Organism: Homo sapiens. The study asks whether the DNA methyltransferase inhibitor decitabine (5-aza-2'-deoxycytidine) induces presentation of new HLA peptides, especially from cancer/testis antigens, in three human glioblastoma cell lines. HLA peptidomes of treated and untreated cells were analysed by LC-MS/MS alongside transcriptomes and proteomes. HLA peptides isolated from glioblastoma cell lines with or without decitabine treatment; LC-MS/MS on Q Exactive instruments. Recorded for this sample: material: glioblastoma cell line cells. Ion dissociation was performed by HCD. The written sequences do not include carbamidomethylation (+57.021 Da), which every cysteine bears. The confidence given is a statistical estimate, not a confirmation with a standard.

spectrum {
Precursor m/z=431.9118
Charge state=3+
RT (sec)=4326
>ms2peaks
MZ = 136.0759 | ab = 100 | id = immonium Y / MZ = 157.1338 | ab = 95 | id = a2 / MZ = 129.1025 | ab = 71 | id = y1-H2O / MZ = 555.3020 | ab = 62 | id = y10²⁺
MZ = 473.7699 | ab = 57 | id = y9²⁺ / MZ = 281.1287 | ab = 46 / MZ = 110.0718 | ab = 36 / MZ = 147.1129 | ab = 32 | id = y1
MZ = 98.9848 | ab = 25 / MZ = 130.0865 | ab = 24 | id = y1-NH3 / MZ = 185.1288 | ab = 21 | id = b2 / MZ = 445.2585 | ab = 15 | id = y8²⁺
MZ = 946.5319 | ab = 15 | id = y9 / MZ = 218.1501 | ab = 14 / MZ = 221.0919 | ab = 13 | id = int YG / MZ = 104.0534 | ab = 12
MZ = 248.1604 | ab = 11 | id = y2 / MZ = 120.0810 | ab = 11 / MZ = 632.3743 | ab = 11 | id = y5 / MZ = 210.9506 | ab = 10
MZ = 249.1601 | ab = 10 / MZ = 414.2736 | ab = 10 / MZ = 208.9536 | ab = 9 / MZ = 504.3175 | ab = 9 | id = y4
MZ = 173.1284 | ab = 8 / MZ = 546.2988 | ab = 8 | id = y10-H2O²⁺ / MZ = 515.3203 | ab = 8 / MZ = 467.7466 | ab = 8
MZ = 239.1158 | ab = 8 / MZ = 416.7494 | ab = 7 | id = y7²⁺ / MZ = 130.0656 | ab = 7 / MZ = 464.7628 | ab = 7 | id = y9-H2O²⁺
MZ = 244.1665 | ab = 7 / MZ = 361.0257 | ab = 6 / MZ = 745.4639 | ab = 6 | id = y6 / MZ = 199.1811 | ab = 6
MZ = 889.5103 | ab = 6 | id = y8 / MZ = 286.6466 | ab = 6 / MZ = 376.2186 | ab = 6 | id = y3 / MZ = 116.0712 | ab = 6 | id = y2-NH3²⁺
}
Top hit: ALYGGSLQKQTK
Certainty: 0.99
Other possibilities: none found
Monoisotopic mass: 1292.7089 Da; Source protein: GPI inositol-deacylase (PGAP1, Q75T13); Protein positions: 134-145; Precursor neutral mass: 1292.714 Da; Order taken from the database: A1-L2